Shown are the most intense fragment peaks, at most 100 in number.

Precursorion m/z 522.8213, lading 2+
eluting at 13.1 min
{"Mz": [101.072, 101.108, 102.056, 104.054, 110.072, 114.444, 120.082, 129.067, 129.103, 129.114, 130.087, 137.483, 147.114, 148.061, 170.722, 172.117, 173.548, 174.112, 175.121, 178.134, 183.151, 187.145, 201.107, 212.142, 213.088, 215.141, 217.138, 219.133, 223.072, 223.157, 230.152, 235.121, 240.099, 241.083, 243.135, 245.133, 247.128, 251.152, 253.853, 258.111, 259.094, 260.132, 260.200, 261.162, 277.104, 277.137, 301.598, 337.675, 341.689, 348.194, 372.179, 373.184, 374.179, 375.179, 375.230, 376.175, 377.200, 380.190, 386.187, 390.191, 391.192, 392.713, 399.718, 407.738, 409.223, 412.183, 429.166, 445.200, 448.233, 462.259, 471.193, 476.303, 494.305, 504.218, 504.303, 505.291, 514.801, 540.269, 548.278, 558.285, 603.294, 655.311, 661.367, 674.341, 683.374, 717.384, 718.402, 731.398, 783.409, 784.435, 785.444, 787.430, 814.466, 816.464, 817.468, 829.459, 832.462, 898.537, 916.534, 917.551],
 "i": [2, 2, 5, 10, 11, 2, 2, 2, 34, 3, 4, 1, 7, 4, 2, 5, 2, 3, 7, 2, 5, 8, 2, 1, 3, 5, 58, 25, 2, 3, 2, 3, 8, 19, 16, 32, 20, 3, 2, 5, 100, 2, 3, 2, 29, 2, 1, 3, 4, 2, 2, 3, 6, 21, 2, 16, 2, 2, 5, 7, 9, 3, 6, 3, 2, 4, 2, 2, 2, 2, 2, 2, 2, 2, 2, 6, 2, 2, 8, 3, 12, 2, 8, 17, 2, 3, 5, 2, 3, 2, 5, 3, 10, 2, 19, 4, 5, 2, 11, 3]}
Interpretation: KVVEDTIIK [probable]
PTMs: none | Formula: C47H85N11O15 | Theoretical neutral mass: 1043.6227 Da | Mass error: +5.2 ppm | Bonds covered: 5 of 8 | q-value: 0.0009 | Protein match: Energy-converting hydrogenase A subunit M (ehaM, Q6LX92) | Organism: Methanococcus maripaludis | Residues the ladder does not order: E4-I7
Peak annotations: y1 at 147.114 | y2 at 260.200 | y6 at 718.402 | y7 at 817.468 | y8 at 916.534 | b7 at 785.444 | b8 at 898.537 | y1-H2O at 129.103 | y1-NH3 at 130.087 | a1 at 101.108 | imm E at 102.056

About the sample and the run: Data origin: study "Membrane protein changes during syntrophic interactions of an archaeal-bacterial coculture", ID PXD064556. Species in the dataset: Nitratidesulfovibrio vulgaris str. Hildenborough and Methanococcus maripaludis S2. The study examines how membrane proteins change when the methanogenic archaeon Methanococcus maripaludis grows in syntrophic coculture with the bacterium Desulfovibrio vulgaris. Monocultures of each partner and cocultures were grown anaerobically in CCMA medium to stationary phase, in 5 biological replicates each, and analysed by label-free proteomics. Sample conditions: material: whole cells; medium: CCMA medium, anaerobic, 37 °C; time: stationary phase. The digestion used trypsin. Tandem mass spectra were obtained on Orbitrap Exploris 480 by means of HCD fragmentation.